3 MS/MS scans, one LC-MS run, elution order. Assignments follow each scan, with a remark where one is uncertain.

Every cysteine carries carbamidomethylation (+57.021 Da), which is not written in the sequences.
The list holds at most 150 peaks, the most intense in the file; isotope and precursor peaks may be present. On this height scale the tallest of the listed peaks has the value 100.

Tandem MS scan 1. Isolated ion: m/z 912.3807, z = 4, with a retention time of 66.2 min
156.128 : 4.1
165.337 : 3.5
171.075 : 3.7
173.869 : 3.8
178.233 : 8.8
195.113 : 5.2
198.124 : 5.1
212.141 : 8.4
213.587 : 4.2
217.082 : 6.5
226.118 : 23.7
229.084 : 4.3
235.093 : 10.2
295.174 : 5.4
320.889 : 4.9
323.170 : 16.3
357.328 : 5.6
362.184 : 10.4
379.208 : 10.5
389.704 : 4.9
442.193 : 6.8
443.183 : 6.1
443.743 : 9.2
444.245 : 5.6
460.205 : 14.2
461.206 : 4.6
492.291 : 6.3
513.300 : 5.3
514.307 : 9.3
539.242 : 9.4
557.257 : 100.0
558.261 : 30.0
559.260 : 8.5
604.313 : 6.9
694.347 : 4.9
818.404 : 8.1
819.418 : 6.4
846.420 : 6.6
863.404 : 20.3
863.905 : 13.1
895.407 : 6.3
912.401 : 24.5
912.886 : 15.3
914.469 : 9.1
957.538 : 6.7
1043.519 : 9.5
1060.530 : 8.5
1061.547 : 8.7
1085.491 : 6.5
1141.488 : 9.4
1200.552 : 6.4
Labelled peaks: y2 at 235.09, y4 at 460.21, y5 at 557.26, b3 at 379.21, b4 at 492.29, y2-H2O at 217.08, y4-H2O at 442.19, y4-NH3 at 443.18, y5-H2O at 539.24, b3-NH3 at 362.18, b5-NH3 at 604.31, b10-NH3 at 1141.49, int(PP) at 195.11, int(QP-CO) at 198.12, int(QP) at 226.12, int(QPP) at 323.17, y4 iso1 at 461.21, y5 iso1 at 558.26, y5 iso2 at 559.26
Candidate: QLHIEGAS(+79.97)LELS(+79.97)DDDTESKTSDVNDTQPPQSE at M+1
Confidence: very low
Competing matches: QLHIEGAS(+79.97)LELSDDDTESKTS(+79.97)DVNDTQPPQSE at M+1 [very low]; QLHIEGAS(+79.97)LELSDDDTES(+79.97)KTSDVNDTQPPQSE at M+1 [very low]; QLHIEGAS(+79.97)LELSDDDT(+79.97)ESKTSDVNDTQPPQSE at M+1 [very low]
These differ only in where the modification sits.
Precursor neutral mass: 3645.494 Da (M+1 peak)

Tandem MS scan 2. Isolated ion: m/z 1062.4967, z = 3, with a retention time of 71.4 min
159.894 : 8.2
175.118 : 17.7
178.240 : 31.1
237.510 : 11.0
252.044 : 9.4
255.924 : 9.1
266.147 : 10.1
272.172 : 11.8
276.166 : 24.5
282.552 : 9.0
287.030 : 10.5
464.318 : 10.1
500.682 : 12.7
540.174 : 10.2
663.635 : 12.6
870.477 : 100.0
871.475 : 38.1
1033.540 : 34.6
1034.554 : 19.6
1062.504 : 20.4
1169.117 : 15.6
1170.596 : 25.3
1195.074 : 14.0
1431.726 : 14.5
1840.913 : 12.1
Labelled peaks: y1 at 175.12, y8 at 870.48, y9 at 1033.54, y10 at 1170.60, y12 at 1431.73, y8 iso1 at 871.48
Candidate: ISDLGNKTS(+79.97)PMSHSFANFHYPGVQNLSR at M+1
Confidence: very low
Competing matches: ISDLGNKTSPMSHS(+79.97)FANFHYPGVQNLSR at M+1 [very low]; ISDLGNKTSPMS(+79.97)HSFANFHYPGVQNLSR at M+1 [very low]; IS(+79.97)DLGNKTSPMSHSFANFHYPGVQNLSR at M+1 [very low]
These differ only in where the modification sits.
Precursor neutral mass: 3184.468 Da (M+1 peak)

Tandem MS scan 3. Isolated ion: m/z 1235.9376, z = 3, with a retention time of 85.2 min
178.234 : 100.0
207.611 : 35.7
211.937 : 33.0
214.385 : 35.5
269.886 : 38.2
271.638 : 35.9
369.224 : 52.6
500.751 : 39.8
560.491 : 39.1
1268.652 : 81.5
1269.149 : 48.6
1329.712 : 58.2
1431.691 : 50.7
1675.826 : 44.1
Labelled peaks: y3 at 369.22, y13 at 1329.71, y24^2 at 1268.65, y24^2 iso1 at 1269.15
Candidate: S(+79.97)AEKELSSAVSPPNLHSDTPTFSYASLAGPTIPPR at M+1
Confidence: very low
Competing matches: SAEKELSSAVS(+79.97)PPNLHSDTPTFSYASLAGPTIPPR at M+1 [very low]; SAEKELS(+79.97)SAVSPPNLHSDTPTFSYASLAGPTIPPR at M+1 [very low]; SAEKELSS(+79.97)AVSPPNLHSDTPTFSYASLAGPTIPPR at M+1 [very low]
These differ only in where the modification sits.
Precursor neutral mass: 3704.791 Da (M+1 peak)

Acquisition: The sample analysed here came from Mus musculus. The sample: strain: C57; material: sensorimotor cortex homogenate; treatment: alpha-synuclein preformed fibrils; time: 3 months post-injection; extract: phosphopeptide enrichment (PolyMAC). Proteolysis was carried out with trypsin. Note that the data were acquired on Orbitrap Fusion Lumos with HCD fragmentation.